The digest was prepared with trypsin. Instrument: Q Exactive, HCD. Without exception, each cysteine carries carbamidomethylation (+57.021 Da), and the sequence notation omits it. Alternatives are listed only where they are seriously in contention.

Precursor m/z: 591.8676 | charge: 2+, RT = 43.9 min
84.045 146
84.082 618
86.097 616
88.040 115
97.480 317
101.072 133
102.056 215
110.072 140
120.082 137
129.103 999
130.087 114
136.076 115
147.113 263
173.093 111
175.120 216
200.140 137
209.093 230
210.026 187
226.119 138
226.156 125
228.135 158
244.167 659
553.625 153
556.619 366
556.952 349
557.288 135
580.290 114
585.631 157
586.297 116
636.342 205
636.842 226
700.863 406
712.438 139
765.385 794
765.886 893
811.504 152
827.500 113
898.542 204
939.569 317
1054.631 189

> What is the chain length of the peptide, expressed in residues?
The peptide has 12 residues.

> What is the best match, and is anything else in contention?
KGVASGVLVQPK
Probability: 0.99
Alternative assignments: none found

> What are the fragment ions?
147.113 is y1 | 244.167 is y2 | 827.500 is y8 | 898.542 is y9 | 1054.631 is y11 | 712.438 is b8 | 811.504 is b9 | 939.569 is b10 | 129.103 is y1-H2O | 130.087 is y1-NH3 | 226.156 is y2-H2O | 228.135 is internal GVA | 84.045 is imm Q-NH3 | 84.082 is imm K-NH3 | 86.097 is imm L/I | 101.072 is imm Q